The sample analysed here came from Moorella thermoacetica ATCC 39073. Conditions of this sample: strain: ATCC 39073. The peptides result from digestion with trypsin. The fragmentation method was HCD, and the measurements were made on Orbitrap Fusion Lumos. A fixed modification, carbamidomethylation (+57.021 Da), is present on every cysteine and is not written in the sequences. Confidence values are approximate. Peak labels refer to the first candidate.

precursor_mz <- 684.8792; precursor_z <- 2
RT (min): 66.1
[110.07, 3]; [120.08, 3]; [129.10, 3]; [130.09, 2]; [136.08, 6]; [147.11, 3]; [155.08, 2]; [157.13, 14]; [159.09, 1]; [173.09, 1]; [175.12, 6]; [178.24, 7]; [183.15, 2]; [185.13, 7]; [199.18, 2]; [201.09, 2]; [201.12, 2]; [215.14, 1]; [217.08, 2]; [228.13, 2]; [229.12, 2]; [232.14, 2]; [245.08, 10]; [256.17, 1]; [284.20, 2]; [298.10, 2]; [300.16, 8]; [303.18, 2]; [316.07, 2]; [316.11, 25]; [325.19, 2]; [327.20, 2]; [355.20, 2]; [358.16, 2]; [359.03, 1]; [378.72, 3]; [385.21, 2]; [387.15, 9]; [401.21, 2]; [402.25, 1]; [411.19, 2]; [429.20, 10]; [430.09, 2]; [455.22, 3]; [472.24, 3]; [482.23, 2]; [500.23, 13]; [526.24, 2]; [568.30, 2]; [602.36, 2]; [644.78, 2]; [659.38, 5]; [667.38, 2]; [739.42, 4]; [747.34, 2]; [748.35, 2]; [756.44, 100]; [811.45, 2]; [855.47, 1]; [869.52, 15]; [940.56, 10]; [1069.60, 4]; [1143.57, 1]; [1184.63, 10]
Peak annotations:
* 175.12 = y1 +R
* 232.14 = y2 +G
* 303.18 = y3 +A
* 402.25 = y4 +V
* 602.36 = y6 +SL
* 659.38 = y7 +G
* 756.44 = y8 +P
* 378.72 = y8(2+)
* 869.52 = y9 +L
* 940.56 = y10 +A
* 1069.60 = y11 +E
* 1184.63 = y12 +D
* 185.13 = b2 +AI
* 300.16 = b3 +D
* 429.20 = b4 +E
* 500.23 = b5 +A
* 739.42 = y8-NH3
* 411.19 = b4-H2O
* 482.23 = b5-H2O
* 157.13 = a2
* 401.21 = a4
* 472.24 = a5
* 155.08 = int(PG)
* 173.09 = int(EA-CO)
* 201.09 = int(EA)
* 201.12 = int(SL)
* 217.08 = int(DE-CO)
* 228.13 = int(VAG)
* 229.12 = int(ID)
* 245.08 = int(DE)
* 284.20 = int(LVA)
* 298.10 = int(DEA-H2O)
* 316.11 = int(DEA)
* 355.20 = int(LPGS)
* 358.16 = int(IDE)
Proposed peptide: AIDEALPGSLVAGR
Estimated confidence: very high
Mods: none
Chemical formula: C59H101N17O20
Mass error: +2.2 ppm
Cleavages seen: 11 of 13
Protein match: Copper amine oxidase-like protein (Moth_2343, Q2RG10)
Organism: Moorella thermoacetica
Termini: one end was not made by the enzyme